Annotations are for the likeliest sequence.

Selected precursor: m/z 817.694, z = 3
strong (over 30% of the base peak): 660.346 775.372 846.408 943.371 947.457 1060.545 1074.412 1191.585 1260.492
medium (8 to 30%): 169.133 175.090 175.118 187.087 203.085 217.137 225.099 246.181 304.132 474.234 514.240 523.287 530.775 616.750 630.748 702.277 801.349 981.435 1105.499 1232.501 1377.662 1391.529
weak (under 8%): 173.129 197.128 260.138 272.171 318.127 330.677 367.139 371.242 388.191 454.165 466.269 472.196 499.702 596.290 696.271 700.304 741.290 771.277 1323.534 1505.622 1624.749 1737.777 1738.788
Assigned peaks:
mz,ion
947.457,y9
1074.412,b9
1060.545,y10
660.346,y6
846.408,y8
1260.492,b10
775.372,y7
1191.585,y11
943.371,b8
175.090,a2
523.287,y5
1391.529,b11
203.085,b2
981.435,y17(2+)
474.234,y9(2+)
304.132,b3
630.748,b10(2+)
1232.501,a10
1377.662,y12
530.775,y10(2+)
225.099,internal SH
246.181,y2
696.271,b11(2+)
330.677,y6(2+)
318.127,internal MW
454.165,internal SHND
466.269,y4
596.290,y11(2+)
367.139,internal HND
388.191,y7(2+)
1738.788,y15+i
1737.777,y15
Best match: AMTWSHNDMWMLTADHGGYVK, 0.99
Molecular formula: C108H155N29O31S3 | Theoretical neutral mass: 2450.0606 Da | Matched intensity: 80% | Cleavages seen: 15 of 20 | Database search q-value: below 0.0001 | From protein: pre-mRNA 3' end processing protein WDR33 (Wdr33, Q8K4P0) | Protein's organism: Mus musculus | Residues whose order the peaks leave open: A1-M2, S5-H6, N7-D8, G18-Y19, V20-K21

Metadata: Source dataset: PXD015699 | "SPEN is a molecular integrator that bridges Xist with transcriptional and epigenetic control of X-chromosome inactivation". The analysed material came from Mus musculus. Sample details: material: nuclear extract; extract: GFP-trap immunoprecipitate. Protease for the digest: trypsin. Measured on Q Exactive HF-X (HCD).